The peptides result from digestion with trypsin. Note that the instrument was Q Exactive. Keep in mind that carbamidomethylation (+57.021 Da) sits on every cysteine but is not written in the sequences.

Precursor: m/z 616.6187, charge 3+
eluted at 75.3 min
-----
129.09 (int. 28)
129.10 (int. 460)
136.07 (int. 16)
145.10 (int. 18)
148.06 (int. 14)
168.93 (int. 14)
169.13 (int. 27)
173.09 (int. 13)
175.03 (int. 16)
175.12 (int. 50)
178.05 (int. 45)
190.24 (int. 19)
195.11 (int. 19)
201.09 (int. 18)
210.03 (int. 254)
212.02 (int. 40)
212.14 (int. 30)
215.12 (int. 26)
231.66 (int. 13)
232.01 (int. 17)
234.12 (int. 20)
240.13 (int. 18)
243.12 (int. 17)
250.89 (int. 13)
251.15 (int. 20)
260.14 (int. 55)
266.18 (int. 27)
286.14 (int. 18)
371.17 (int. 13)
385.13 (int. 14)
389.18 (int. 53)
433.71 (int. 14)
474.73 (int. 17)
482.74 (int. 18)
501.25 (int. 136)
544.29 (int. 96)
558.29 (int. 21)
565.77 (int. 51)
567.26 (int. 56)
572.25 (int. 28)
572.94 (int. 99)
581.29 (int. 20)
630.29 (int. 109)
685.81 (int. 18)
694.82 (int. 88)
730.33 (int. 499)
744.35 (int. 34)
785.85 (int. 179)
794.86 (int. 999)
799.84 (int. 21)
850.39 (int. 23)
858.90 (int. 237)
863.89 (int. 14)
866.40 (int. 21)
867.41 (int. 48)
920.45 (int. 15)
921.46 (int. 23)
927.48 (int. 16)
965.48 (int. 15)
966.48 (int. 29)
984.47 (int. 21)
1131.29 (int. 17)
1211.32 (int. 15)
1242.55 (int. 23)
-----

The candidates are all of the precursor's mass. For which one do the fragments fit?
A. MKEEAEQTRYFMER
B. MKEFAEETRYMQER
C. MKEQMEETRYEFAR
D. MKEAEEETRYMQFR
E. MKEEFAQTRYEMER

D fits best. Ion types: b and y; matched: 8 for A, 6 for B, 6 for C, 12 for D and 7 for E.

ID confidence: 99%
Peak annotations:
175.12: y1
581.29: y4
744.35: y5
501.25: y7 2+
565.77: y8 2+
630.29: y9 2+
694.82: y10 2+
730.33: y11 2+
794.86: y12 2+
858.90: y13 2+
572.94: y13 3+
260.14: b2
389.18: b3
984.47: y7-NH3
1242.55: y9-NH3
685.81: y10-H2O 2+
785.85: y12-H2O 2+
850.39: y13-NH3 2+
243.12: b2-NH3
371.17: b3-H2O
173.09: internal-EA-CO
201.09: internal-EA
136.07: imm Y